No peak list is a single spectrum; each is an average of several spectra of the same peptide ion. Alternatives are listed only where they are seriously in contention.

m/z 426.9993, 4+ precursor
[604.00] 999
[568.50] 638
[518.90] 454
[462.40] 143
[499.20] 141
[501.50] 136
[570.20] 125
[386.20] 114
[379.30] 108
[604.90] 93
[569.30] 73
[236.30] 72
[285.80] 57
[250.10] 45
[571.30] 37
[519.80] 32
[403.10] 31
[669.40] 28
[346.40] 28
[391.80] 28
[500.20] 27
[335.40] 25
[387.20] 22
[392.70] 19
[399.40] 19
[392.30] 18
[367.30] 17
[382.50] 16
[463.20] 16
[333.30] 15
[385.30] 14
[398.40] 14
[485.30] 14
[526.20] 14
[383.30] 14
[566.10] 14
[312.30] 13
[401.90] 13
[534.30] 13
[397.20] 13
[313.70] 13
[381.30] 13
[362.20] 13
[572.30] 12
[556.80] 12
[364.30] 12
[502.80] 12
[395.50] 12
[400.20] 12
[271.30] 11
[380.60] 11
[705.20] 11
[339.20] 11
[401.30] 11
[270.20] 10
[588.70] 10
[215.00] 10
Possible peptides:
  RNDIAVLLDVVVNHK	99%
Modified residues: none
Chemical formula: C75H129N23O22
Calculated monoisotopic mass: 1703.9683 Da
Cleavages seen: 5 of 14
Source protein: Cytoplasmic alpha-amylase (amyA, P26612)
Species: Escherichia coli
Fragment ions:
[604.00] 999 "y11++"
[568.50] 638 "y10++"
[518.90] 454 "y9++"
[462.40] 143 "y8++"
[499.20] 141 "b4"
[501.50] 136 "none"
[570.20] 125 "b5"
[386.20] 114 "b3"
[379.30] 108 "y10+++"
[604.90] 93 "none"
[569.30] 73 "none"
[236.30] 72 "none"
[285.80] 57 "b5++"
[250.10] 45 "b4++"
[571.30] 37 "b5 13C"
[519.80] 32 "none"
[403.10] 31 "y11+++"
[669.40] 28 "b6"
[346.40] 28 "y9+++"
[391.80] 28 "b7++"
[500.20] 27 "b4 13C"
[335.40] 25 "b6++"
[387.20] 22 "b3 13C"
[392.70] 19 "none"
[399.40] 19 "none"
[392.30] 18 "none"
[367.30] 17 "none"
[382.50] 16 "none"
[463.20] 16 "none"
[333.30] 15 "none"
[385.30] 14 "none"
[398.40] 14 "none"
[485.30] 14 "none"
[526.20] 14 "none"
[383.30] 14 "none"
[566.10] 14 "none"
[312.30] 13 "none"
[401.90] 13 "none"
[534.30] 13 "none"
[397.20] 13 "none"
[313.70] 13 "none"
[381.30] 13 "none"
[362.20] 13 "none"
[572.30] 12 "none"
[556.80] 12 "none"
[364.30] 12 "none"
[502.80] 12 "none"
[395.50] 12 "none"
[400.20] 12 "none"
[271.30] 11 "none"
[380.60] 11 "none"
[705.20] 11 "none"
[339.20] 11 "none"
[401.30] 11 "none"
[270.20] 10 "none"
[588.70] 10 "none"
[215.00] 10 "none"

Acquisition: Sample origin: Escherichia coli. The fragmentation method was CID. Fragment tolerance: 0.5 m/z.